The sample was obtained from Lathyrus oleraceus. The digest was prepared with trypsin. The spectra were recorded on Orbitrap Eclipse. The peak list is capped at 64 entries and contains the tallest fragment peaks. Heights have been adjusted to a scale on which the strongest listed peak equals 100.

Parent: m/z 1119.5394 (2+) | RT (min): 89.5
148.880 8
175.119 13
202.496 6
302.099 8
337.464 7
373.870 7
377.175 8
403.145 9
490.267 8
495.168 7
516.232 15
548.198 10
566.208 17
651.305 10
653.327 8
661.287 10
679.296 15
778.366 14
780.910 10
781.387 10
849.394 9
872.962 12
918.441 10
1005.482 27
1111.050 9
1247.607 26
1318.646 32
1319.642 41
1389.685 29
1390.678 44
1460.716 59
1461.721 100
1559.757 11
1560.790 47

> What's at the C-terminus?
Arginine (R)

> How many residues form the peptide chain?
It contains 20 residues.

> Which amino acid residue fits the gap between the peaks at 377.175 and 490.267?
Observed 113.092, residue mass 113.084, matched to leucine or isoleucine (L/I).

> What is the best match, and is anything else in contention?
YTDDALVAAAELSHQYISDR (confidence 0.99)

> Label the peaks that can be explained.
175.119,y1
302.099,internal-DDA
377.175,y3
403.145,internal-TDDA
490.267,y4
495.168,b4
548.198,b5-H2O
566.208,b5
651.305,y11-NH3++
653.327,y5
661.287,b6-H2O
679.296,b6
778.366,b7
781.387,y6
849.394,b8
918.441,y7
1005.482,y8
1247.607,y10
1318.646,y11
1319.642,y11 isotope
1389.685,y12
1390.678,y12 isotope
1460.716,y13
1461.721,y13 isotope
1559.757,y14

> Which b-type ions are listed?
b4, b5, b6, b7 and b8.

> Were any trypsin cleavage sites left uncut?
Missed sites: 0.